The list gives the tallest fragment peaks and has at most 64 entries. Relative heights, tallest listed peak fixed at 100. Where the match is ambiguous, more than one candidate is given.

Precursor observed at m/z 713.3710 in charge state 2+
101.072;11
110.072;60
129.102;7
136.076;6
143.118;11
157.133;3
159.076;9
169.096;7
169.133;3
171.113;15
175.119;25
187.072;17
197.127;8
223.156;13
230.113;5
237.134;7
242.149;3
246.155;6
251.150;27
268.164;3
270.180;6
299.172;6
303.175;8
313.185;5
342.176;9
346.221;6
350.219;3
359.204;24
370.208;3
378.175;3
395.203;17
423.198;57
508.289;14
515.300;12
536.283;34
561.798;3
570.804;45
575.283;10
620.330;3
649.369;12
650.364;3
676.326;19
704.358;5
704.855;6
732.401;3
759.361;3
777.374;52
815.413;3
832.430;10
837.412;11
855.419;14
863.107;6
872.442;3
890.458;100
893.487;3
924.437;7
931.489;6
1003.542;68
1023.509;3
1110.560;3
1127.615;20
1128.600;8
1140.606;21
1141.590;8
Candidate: DAVHLLTTSEPSR [near certain, 99%]
Modifications: none; Precursor error: +1.0 ppm; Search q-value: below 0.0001; Source protein: Zinc finger CGNR domain-containing protein (FRAAL5391, Q0RET2); Species: Frankia alni
Identified fragments: imm(H) at 110.072; int. AV-CO at 143.118; a2 at 159.076; int. AV at 171.113; y1 at 175.119; b2 at 187.072; int. HL-CO at 223.156; int. VH at 237.134; int. HL at 251.150; y3-NH3 at 342.176; int. VHL at 350.219; y3 at 359.204; a4 at 395.203; b4 at 423.198; a5 at 508.289; b5 at 536.283; y10-H2O^2 at 561.798; y10^2 at 570.804; y5 at 575.283; b6 at 649.369; y6 at 676.326; p-NH3^2 at 704.855; b7-H2O at 732.401; y7-H2O at 759.361; y7 at 777.374; y8-H2O at 872.442; y8 at 890.458; y9 at 1003.542; y10 at 1140.606

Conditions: Source species: Frankia alni ACN14a. Sample conditions: strain: ACN14a. Enzyme: trypsin. The mass spectrometer was Q Exactive.